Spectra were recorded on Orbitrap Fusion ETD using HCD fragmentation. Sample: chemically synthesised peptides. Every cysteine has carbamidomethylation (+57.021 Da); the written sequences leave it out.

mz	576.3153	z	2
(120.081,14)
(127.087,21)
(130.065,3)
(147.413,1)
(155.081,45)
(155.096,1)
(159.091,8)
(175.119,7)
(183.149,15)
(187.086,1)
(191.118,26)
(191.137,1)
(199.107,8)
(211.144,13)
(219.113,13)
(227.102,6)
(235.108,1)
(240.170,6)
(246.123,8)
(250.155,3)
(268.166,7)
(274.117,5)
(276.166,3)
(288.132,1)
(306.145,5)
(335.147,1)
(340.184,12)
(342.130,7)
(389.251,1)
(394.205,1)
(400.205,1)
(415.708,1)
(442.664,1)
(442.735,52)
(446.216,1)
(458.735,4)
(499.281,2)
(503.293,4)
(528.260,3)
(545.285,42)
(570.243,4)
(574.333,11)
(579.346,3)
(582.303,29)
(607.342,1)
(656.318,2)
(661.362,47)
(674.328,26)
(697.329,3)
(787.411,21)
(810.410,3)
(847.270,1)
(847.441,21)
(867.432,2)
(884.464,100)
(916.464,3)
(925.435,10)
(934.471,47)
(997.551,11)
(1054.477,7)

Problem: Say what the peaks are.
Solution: {"175.119": "y1 +R", "335.147": "y2 +C", "545.285": "y4 +PI", "674.328": "y5 +E", "787.411": "y6 +L", "394.205": "y6^2", "884.464": "y7 +P", "442.735": "y7^2", "997.551": "y8 +L", "499.281": "y8^2", "155.081": "b2 +GP", "268.166": "b3 +L", "607.342": "b6 +PLE", "528.260": "y4-NH3", "656.318": "y5-H2O", "867.432": "y7-NH3", "250.155": "b3-H2O", "127.087": "a2", "240.170": "a3", "579.346": "a6", "183.149": "internal PL-CO", "199.107": "internal EP-CO", "211.144": "internal PL", "227.102": "internal EP", "246.123": "internal IC-CO", "274.117": "internal IC", "340.184": "internal PLE"}

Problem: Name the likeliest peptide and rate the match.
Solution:
1) GPLPLEPICR	99%
Likely co-fragmented peptide: AFSWSANLTR, charge 2, m/z 576.79; its peaks: b2 219.113, y2 276.166, b3 306.145, y3 389.251, y4 503.293, y5 574.333, y6 661.362, y7 847.441, y8 934.471